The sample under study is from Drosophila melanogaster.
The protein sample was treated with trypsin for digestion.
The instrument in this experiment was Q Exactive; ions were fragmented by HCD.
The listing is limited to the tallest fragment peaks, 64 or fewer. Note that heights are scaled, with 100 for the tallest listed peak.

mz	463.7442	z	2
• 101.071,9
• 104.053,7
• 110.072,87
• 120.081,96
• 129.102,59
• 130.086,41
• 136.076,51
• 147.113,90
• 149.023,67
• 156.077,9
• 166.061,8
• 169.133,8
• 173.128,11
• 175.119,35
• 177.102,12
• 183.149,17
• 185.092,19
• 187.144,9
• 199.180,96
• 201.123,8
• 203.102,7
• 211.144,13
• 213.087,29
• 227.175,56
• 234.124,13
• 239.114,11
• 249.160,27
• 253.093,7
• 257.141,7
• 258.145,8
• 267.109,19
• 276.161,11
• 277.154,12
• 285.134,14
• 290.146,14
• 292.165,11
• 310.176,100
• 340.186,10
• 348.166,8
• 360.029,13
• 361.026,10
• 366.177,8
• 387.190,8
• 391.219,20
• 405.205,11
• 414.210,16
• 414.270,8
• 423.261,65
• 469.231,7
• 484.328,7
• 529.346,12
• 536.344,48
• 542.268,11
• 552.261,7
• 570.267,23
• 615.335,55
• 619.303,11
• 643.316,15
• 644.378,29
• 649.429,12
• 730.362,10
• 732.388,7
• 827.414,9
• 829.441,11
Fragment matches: y1-H2O = 129.102, y1-NH3 = 130.086, y1 = 147.113, a2 = 169.133, y2-H2O = 258.145, y3-H2O = 387.190, y7^2+ = 414.210, y5 = 615.335, y6 = 730.362, y7 = 827.414
Top hit: VPDPLEEK
Estimated probability: 99%
Other candidates: none in contention
Molecular formula: C41H67N9O15
Share of listed intensity explained: 20%
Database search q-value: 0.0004
Protein: ATP-dependent DNA helicase II subunit 2 (ku80, L0CQ20)
Protein positions: 499-506
Residues the ladder does not order: P4-E7